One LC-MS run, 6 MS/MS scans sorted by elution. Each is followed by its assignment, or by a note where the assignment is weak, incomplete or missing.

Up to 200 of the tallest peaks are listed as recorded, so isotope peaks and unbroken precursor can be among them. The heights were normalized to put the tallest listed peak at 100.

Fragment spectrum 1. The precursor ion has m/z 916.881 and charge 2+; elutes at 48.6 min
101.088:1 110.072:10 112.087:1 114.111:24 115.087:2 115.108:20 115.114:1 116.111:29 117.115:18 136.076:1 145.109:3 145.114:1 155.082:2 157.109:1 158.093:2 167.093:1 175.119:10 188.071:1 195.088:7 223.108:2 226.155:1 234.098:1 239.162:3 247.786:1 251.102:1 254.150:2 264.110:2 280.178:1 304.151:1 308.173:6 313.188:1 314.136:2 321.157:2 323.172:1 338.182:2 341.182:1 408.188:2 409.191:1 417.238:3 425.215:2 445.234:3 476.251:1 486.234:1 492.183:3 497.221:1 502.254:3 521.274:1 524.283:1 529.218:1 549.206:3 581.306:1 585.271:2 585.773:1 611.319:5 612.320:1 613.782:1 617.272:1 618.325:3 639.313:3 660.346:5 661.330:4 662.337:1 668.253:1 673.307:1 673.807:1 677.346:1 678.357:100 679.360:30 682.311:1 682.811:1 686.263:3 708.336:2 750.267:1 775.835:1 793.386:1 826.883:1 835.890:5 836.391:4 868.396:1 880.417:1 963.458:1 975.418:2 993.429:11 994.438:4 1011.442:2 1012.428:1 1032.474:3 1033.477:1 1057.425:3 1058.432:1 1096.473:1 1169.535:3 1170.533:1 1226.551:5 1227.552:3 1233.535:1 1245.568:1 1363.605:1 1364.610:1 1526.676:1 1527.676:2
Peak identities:
y1: 175.119
y2: 338.182
y3: 425.215
y4: 524.283
y5: 581.306
y6: 678.357
y7: 793.386
y8: 880.417
b1: 308.173
b2: 445.234
b3: 502.254
b4: 639.313
y1-18: 157.109
y1-17: 158.093
y2-17: 321.157
y3-17: 408.188
y6-18: 660.346
y6-17: 661.330
y9-64: 963.458
y10-98: 1096.473
y11-98: 1233.535
y11-98(2+): 617.272
b5-98: 708.336
b8-98: 1057.425
b8-98(2+): 529.218
a1: 280.178
a2: 417.238
a4: 611.319
int. PG: 155.082
int. HG-28: 167.093
int. HG: 195.088
int. SY-28: 223.108
int. SY: 251.102
int. PGV: 254.150
int. PGVS: 341.182
imm. H: 110.072
imm. R-17: 112.087
imm. Y: 136.076
intact tag: 145.109
reporter ion: 114.111
reporter ion: 115.108
reporter ion: 115.114
reporter ion: 116.111
reporter ion: 117.115
y3-17+i: 409.191
a4+i: 612.320
y6-17+i: 662.337
y6+i: 679.360
b8-98+i: 1058.432
Assignment: (itraq4)-YHGHS(ph)M(ox)SDPGVSYR
Confidence: 75%
Other candidates: (itraq4)-YHGHSM(ox)S(ph)DPGVSYR (25%)
These differ only in where the modification sits.
Protein match: Pyruvate dehydrogenase E1 component subunit alpha, somatic form, mitochondrial (Pdha1, P35486); Location: 289-302; Organism: Mus musculus

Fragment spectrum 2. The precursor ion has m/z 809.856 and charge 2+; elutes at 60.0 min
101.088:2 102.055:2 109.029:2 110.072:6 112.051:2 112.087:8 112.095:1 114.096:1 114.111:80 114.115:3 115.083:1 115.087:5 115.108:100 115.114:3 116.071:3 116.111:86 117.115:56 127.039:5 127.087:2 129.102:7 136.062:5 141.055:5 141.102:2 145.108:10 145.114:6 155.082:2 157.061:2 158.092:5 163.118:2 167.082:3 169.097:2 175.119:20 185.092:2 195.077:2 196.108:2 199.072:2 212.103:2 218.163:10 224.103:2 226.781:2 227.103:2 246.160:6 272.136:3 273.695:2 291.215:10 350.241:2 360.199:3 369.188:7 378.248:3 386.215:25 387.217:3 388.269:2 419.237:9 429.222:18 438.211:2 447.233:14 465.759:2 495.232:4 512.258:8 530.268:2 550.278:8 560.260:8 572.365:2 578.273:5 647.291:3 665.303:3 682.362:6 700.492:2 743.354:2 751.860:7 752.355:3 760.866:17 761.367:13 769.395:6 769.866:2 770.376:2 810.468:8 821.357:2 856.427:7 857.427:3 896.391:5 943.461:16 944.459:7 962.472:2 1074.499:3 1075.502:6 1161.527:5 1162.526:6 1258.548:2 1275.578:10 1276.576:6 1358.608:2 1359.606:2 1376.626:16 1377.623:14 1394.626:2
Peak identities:
y1: 175.119
y3: 386.215
b1: 246.160
b2: 360.199
b3: 447.233
b4: 578.273
b5: 665.303
b8: 896.391
y1-17: 158.092
y2-17: 272.136
y3-17: 369.188
y5-98: 512.258
y7-98: 682.362
y8-98: 769.395
y9-98: 856.427
y10-98: 943.461
y11-98: 1074.499
y12-98: 1161.527
y13-98: 1275.578
b3-18: 429.222
b4-18: 560.260
b5-18: 647.291
b7-18: 821.357
a1: 218.163
a3: 419.237
a4: 550.278
precursor-98(2+): 760.866
int. PN: 212.103
imm. R-17: 112.087
intact tag: 145.108
reporter ion: 114.111
reporter ion: 114.115
reporter ion: 115.108
reporter ion: 115.114
reporter ion: 116.111
reporter ion: 117.115
y3+i: 387.217
precursor-98(2+)+i: 761.367
y9-98+i: 857.427
y10-98+i: 944.459
y12-98+i: 1162.526
y13-98+i: 1276.576
Assignment: (itraq4)-TNSMSSSGLGS(ph)PNR
Confidence: 99%
Other candidates: none
PTMs: an iTRAQ 4-plex tag on the N-terminus and phosphorylation on S11; Chemical formula: C57[13C]3H104N20[15N]O27PS; Matched intensity: 77%; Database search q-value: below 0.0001; Protein match: CCR4-NOT transcription complex subunit 2 (Cnot2, Q8C5L3); Location: 155-168; Organism: Mus musculus

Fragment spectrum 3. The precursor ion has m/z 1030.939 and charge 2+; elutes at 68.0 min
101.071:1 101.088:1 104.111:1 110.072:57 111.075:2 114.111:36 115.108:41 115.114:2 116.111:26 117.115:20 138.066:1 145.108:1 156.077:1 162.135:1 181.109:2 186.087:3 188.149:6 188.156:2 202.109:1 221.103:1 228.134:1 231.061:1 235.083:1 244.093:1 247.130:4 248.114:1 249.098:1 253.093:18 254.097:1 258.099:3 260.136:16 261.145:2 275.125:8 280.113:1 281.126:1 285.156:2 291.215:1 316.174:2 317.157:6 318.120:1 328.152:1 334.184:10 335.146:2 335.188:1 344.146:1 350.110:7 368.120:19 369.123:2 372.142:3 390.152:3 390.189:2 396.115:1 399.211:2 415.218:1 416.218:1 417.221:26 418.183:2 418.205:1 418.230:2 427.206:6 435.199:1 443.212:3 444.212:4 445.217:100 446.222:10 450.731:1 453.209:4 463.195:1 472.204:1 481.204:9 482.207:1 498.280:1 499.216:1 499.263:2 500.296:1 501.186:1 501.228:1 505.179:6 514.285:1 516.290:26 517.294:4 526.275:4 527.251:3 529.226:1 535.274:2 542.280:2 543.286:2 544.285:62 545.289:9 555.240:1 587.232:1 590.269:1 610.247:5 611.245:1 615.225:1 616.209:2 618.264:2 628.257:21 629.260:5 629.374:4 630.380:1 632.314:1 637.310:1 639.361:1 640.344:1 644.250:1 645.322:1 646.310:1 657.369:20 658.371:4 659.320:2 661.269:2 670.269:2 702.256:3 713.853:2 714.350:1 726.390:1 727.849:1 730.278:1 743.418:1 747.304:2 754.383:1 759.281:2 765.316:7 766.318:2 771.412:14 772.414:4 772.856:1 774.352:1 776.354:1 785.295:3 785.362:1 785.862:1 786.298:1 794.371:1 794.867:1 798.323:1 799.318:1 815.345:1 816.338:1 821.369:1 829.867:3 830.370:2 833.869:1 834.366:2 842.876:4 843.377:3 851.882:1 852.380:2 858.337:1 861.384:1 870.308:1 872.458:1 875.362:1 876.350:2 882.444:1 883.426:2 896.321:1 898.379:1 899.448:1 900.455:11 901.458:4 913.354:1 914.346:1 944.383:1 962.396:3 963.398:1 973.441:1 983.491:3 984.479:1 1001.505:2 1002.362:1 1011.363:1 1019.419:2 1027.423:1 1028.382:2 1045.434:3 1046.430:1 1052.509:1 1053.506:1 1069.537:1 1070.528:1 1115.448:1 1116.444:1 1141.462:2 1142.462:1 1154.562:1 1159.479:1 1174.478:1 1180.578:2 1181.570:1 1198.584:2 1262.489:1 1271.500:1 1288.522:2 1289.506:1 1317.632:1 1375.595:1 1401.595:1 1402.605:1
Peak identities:
y2: 261.145
y5: 628.257
y6: 765.316
b1: 260.136
b2: 317.157
b3: 445.217
b4: 544.285
b5: 657.369
b6: 771.412
b7: 900.455
b8: 1001.505
y5-18: 610.247
y6-18: 747.304
y7-18: 875.362
y7-17: 876.350
y8-98: 962.396
y15-98(2+): 852.380
b3-18: 427.206
b4-18: 526.275
b5-18: 639.361
b5-17: 640.344
b6-17: 754.383
b7-18: 882.444
b7-17: 883.426
b8-18: 983.491
b8-17: 984.479
b9-98: 1070.528
b10-98: 1198.584
b13-98(2+): 794.371
b14-98(2+): 851.882
a3: 417.221
a4: 516.290
a5: 629.374
a6: 743.418
a7: 872.458
int. GQ: 186.087
int. QV: 228.134
int. DD: 231.061
int. NE: 244.093
int. HH-28: 247.130
int. HD: 253.093
int. HH: 275.125
int. GQV: 285.156
int. DDL: 344.146
int. HDD: 368.120
int. HHD: 390.152
int. HDDL: 481.204
int. HHDD: 505.179
imm. Q: 101.071
imm. H: 110.072
intact tag: 145.108
reporter ion: 114.111
reporter ion: 115.108
reporter ion: 115.114
reporter ion: 116.111
reporter ion: 117.115
imm. H+i: 111.075
int. HD+i: 254.097
int. HDD+i: 369.123
b3+i: 446.222
int. HDDL+i: 482.207
a4+i: 517.294
b4+i: 545.289
y5-18+i: 611.245
y5+i: 629.260
a5+i: 630.380
b5+i: 658.371
y6+i: 766.318
b6+i: 772.414
b13-98(2+)+i: 794.867
b7+i: 901.458
y8-98+i: 963.398
Assignment: (itraq4)-DGQVINETS(ph)QHHDDLE
Confidence: 95%
Other candidates: none
PTMs: an iTRAQ 4-plex tag on the N-terminus and phosphorylation on S9; Chemical formula: C78[13C]3H126N24[15N]O36P; Matched intensity: 77%; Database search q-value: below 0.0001; Protein match: Vimentin (Vim, P20152); Location: 451-466; Organism: Mus musculus

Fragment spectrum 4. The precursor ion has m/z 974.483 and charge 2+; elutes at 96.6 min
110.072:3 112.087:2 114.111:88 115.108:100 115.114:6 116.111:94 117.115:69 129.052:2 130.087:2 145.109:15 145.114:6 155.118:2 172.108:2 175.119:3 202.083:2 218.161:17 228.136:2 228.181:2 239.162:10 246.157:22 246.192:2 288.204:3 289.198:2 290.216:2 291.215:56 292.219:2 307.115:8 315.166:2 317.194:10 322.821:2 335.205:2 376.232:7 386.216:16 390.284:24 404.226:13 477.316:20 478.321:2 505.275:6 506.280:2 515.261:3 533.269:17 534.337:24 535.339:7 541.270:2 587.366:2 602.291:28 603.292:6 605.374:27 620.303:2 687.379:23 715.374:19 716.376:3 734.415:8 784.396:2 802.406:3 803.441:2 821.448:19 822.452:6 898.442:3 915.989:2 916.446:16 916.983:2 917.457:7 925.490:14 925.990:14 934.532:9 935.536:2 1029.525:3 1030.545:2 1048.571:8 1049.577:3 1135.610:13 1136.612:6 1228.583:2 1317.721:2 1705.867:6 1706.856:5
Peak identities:
y1: 291.215
y2: 390.284
y3: 477.316
y4: 534.337
y5: 605.374
y6: 734.415
y7: 821.448
y8: 934.532
y9: 1048.571
y10: 1135.610
b1: 246.157
b2: 317.194
b3: 404.226
b4: 533.269
y5-18: 587.366
y7-18: 803.441
y12-98: 1317.721
b3-18: 386.216
b4-18: 515.261
b5-98: 602.291
b6-98: 715.374
b7-98: 802.406
b8-98: 916.446
b9-98: 1029.525
a1: 218.161
a2: 289.198
a3: 376.232
a4: 505.275
precursor-98(2+): 925.490
int. SN: 202.083
int. NL: 228.136
int. ISN: 315.166
intact tag: 145.109
reporter ion: 114.111
reporter ion: 115.108
reporter ion: 115.114
reporter ion: 116.111
reporter ion: 117.115
y1+i: 292.219
y3+i: 478.321
a4+i: 506.280
y4+i: 535.339
b5-98+i: 603.292
b6-98+i: 716.376
y7+i: 822.452
b8-98+i: 917.457
precursor-98(2+)+i: 925.990
y8+i: 935.536
y9+i: 1049.577
y10+i: 1136.612
Assignment: (itraq4)-TASES(ph)ISNLSEAGSVK(itraq4)
Confidence: 90%
Other candidates: (itraq4)-TASESIS(ph)NLSEAGSVK(itraq4) (10%)
These differ only in where the modification sits.
PTMs: an iTRAQ 4-plex tag on the N-terminus, phosphorylation on S5 and an iTRAQ 4-plex tag on K16; Chemical formula: C72[13C]6H135N20[15N]2O33P; Matched intensity: 89%; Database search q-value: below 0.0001; Protein match: CAP-Gly domain-containing linker protein 1 (Clip1, Q922J3); Location: 190-205; Organism: Mus musculus

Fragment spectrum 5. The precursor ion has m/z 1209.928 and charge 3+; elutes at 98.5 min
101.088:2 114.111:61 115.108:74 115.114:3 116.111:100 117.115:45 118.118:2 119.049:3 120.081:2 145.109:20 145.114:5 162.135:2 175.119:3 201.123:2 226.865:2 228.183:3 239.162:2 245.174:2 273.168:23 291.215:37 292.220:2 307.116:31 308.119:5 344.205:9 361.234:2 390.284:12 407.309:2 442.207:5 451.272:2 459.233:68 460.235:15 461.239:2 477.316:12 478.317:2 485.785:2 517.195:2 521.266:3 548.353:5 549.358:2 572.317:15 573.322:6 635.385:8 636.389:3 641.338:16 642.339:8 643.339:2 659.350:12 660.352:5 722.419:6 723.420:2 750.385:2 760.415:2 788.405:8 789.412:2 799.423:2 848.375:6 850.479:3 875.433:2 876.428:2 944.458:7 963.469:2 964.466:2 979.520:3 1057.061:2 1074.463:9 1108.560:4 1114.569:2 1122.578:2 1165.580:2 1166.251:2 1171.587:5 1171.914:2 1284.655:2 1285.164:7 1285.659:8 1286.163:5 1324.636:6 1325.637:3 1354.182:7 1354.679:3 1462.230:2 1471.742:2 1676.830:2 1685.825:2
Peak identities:
y1: 291.215
y2: 390.284
y3: 477.316
y3(2+): 239.162
y4: 548.353
y5: 635.385
y6: 722.419
y7: 850.479
y8: 979.520
y9: 1108.560
y11: 1324.636
y19(2+): 1284.655
b1: 273.168
b2: 344.205
b3: 459.233
b4: 572.317
b5: 659.350
b3-17: 442.207
b5-18: 641.338
b6-18: 788.405
b7-18: 875.433
a1: 245.174
int. LS: 201.123
imm. F: 120.081
intact tag: 145.109
reporter ion: 114.111
reporter ion: 115.108
reporter ion: 115.114
reporter ion: 116.111
reporter ion: 117.115
reporter ion+i: 118.118
y1+i: 292.220
b3+i: 460.235
b3+2i: 461.239
y3+i: 478.317
y4+i: 549.358
b4+i: 573.322
y5+i: 636.389
b5-18+i: 642.339
b5-18+2i: 643.339
b5+i: 660.352
y6+i: 723.420
b6-18+i: 789.412
y11+i: 1325.637
Assignment: (itraq4)-QADLSFSS(ph)PVEMK(itraq4)NEK(itraq4)SEEEQSSASVK(itraq4)
Confidence: 70%
Other candidates: (itraq4)-QADLSFS(ph)SPVEMK(itraq4)NEK(itraq4)SEEEQSSASVK(itraq4) (25%)
These differ only in where the modification sits.
Protein match: Heterogeneous nuclear ribonucleoproteins C1/C2 (Hnrnpc, Q9Z204); Location: 225-251; Organism: Mus musculus

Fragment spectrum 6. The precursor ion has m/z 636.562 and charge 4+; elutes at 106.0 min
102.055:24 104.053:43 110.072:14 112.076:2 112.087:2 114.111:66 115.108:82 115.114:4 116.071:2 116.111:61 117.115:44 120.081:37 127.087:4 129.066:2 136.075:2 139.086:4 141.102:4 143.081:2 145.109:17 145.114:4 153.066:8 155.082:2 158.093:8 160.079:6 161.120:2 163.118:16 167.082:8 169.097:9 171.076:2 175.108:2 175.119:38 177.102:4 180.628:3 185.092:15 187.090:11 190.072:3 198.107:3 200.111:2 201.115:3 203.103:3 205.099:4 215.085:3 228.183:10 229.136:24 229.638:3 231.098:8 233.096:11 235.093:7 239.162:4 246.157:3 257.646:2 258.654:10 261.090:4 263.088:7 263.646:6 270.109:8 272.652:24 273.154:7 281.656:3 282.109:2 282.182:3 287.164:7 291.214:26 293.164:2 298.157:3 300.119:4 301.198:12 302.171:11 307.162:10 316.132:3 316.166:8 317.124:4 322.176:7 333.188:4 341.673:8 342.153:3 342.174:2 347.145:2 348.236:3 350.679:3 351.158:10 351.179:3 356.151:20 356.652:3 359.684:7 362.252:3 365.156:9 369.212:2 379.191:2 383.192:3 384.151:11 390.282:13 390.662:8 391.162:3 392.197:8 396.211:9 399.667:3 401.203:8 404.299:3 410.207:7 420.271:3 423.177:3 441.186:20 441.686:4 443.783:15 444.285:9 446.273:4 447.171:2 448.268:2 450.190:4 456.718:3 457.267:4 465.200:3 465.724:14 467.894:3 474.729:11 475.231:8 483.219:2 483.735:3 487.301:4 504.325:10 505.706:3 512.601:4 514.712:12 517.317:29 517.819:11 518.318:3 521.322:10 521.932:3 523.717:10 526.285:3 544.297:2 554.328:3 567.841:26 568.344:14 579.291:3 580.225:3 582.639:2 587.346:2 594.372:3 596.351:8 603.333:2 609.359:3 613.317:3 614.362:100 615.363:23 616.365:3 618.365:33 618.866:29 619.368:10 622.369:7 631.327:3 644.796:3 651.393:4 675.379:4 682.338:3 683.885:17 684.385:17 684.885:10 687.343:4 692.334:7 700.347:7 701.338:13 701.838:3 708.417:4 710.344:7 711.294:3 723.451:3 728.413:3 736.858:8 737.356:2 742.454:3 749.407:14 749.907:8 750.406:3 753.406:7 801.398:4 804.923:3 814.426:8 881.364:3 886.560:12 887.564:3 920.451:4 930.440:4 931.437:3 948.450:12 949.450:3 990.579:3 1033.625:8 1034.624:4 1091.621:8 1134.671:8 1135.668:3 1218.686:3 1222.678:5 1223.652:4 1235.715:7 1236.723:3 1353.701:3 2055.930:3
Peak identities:
y1: 175.119
y2: 246.157
y3: 333.188
y4: 446.273
y6: 614.362
y7: 886.560
y7(2+): 443.783
y8: 1033.625
y9: 1134.671
y9(2+): 567.841
y10: 1235.715
y10(2+): 618.365
y11(2+): 683.885
y12(2+): 749.407
b5(2+): 365.156
b8(2+): 523.717
y1-17: 158.093
y6-18: 596.351
y10-17: 1218.686
y10-18(2+): 609.359
y13-18(2+): 804.923
b3-98: 457.267
b3-98(2+): 229.136
b4-98: 544.297
b4-98(2+): 272.652
b5-98: 631.327
b5-18: 711.294
b5-18(2+): 356.151
b6-98(2+): 359.684
b6-18(2+): 399.667
b7-98(2+): 410.207
b7-18(2+): 450.190
b8-98: 948.450
b8-98(2+): 474.729
b8-18(2+): 514.712
int. PA-28: 141.102
int. PA: 169.097
int. TT-28: 175.108
int. TT-18: 185.092
int. TT: 203.103
int. MT-28: 205.099
int. MT-18: 215.085
int. TE: 231.098
int. MT: 233.096
int. MM-28: 235.093
int. EM: 261.090
int. MM: 263.088
int. PAL: 282.182
int. PALS: 369.212
int. FK(itraq4): 420.271
int. TFK(itraq4): 521.322
int. TTFK(itraq4): 622.369
imm. E: 102.055
imm. M: 104.053
imm. R-17: 112.087
imm. F: 120.081
intact tag: 145.109
reporter ion: 114.111
reporter ion: 115.108
reporter ion: 115.114
reporter ion: 116.111
reporter ion: 117.115
b3-98(2+)+i: 229.638
b4-98(2+)+i: 273.154
b5-18(2+)+i: 356.652
y7(2+)+i: 444.285
b8-98(2+)+i: 475.231
y9(2+)+i: 568.344
y6+i: 615.363
y6+2i: 616.365
y10(2+)+i: 618.866
y10(2+)+2i: 619.368
y11(2+)+i: 684.385
y11(2+)+2i: 684.885
y12(2+)+i: 749.907
y12(2+)+2i: 750.406
y7+i: 887.564
b8-98+i: 949.450
y8+i: 1034.624
y9+i: 1135.668
y10+i: 1236.723
Assignment: (itraq4)-RSS(ph)SSSTEMMTTFK(itraq4)PALSAR
Confidence: 65%
Other candidates: (itraq4)-RS(ph)SSSSTEMMTTFK(itraq4)PALSAR (25%); (itraq4)-RSSS(ph)SSTEMMTTFK(itraq4)PALSAR (10%)
These differ only in where the modification sits.
Protein match: SLIT-ROBO Rho GTPase-activating protein 3 (Srgap3, Q812A2); Location: 1027-1046; Organism: Mus musculus

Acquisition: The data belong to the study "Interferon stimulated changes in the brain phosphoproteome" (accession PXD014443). The sample was obtained from Mus musculus. Urea/thiourea lysis, reduction/alkylation, trypsin digestion, 4-plex iTRAQ labelling, phosphopeptide enrichment into single, multi and non-phosphorylated pools, offline HILIC fractionation (10 fractions), DDA on Q Exactive Plus. Recorded for this sample: material: primary astrocytes; extract: singly phosphorylated peptides; fraction: 2. Digestion of the proteins employed trypsin.